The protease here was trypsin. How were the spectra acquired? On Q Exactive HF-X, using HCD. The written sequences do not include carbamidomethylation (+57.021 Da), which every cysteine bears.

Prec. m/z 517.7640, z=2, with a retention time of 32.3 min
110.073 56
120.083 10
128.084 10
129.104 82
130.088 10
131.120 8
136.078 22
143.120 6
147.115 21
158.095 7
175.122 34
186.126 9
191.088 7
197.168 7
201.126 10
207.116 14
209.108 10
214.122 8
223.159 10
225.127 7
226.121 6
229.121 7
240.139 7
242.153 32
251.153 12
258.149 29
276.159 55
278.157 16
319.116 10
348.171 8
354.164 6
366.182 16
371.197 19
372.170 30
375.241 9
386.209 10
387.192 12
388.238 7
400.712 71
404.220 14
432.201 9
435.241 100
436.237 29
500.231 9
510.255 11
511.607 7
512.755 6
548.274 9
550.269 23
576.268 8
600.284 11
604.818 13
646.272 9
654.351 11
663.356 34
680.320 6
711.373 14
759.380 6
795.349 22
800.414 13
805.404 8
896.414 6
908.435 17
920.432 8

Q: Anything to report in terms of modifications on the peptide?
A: No modification to report.

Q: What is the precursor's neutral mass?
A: First m/z − 1.00728, then × 2: 1033.513 Da.

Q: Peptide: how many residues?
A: A total of 8 residues.

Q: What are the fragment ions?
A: 175.122 is y1 | 435.241 is y3 | 550.269 is y4 | 663.356 is y5 | 800.414 is y6 | 400.712 is y6^2 | 372.170 is b3 | 600.284 is b5 | 158.095 is y1-NH3 | 354.164 is b3-H2O | 207.116 is a2 | 366.182 is int(HLD) | 110.073 is Imm-H | 136.078 is Imm-Y

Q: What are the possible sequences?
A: {"YAHLDPYR": "confident"}

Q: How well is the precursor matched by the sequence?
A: Theoretical m/z 517.7563; mass error +14.8 ppm.